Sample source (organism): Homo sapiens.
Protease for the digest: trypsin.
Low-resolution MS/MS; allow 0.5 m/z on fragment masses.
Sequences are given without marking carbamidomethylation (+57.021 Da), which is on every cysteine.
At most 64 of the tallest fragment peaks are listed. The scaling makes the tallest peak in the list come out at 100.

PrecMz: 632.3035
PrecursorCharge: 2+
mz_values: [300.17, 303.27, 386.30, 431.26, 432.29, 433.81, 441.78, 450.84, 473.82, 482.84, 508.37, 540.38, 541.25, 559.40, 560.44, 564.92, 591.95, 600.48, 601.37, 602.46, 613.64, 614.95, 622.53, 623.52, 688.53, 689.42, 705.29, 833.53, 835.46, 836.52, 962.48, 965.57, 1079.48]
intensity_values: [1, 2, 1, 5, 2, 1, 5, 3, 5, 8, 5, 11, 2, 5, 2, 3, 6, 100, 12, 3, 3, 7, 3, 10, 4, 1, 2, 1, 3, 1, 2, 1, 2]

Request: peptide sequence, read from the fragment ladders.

Precursor at m/z 632.3035 and 2+, hence neutral mass 1262.592 Da.

Beginning at water plus a proton (19.018), read the y ions from the C-terminus:
y2 303.27: +284.25 = a mass that would fit F + H, or H + M(+15.99), or K/Q + R
y3 431.26: +127.99 = K/Q
y4 559.40: +128.14 = K/Q
y5 688.53: +129.13 = E
y6 835.46: +146.93 = possibly F, or M(+15.99)
y8 1079.48: +244.02 = a mass that would fit D + E, or F + P, or L/I + M, or M(+15.99) + P
Step from the last y ion to MH+: 184.12 = a mass that would fit A + L/I, or P + S

In the b series, reading runs from the N-terminus and begins at a proton (1.007):
b ion 300.17: +299.16 = a mass that would fit L/I + W
b ion 705.29: +405.12 = an unread stretch

Across the two ladders, b 300.17 to the complement of y 1079.48: 115.04 = D
Across the two ladders, b 300.17 to the complement of y 835.46: 128.98 = E

Reading, N- to C-terminus: [gap 184.12]DE[gap 146.93]E(K/Q)(K/Q)[gap 284.25] (unresolved stretches are given as masses).

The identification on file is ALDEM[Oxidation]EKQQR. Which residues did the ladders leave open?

Gap 184.12 -> AL (184.121)
Gap 146.93 -> M[Oxidation] (147.035)
Gap 284.25 -> QR (284.160)
The whole peptide comes to 1262.593 Da, against 1262.592 measured.

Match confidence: 99%
Peak annotations:
300.17: b(3)
303.27: y(2)
431.26: y(3)
432.29: y(3) isotope
473.82: y(7)-18^2+
482.84: y(7)^2+
540.38: y(8)^2+
559.40: y(4)
560.44: y(4) isotope
623.52: precursor-18^2+
688.53: y(5)
689.42: y(5) isotope
705.29: b(6)
835.46: y(6)
836.52: y(6) isotope
1079.48: y(8)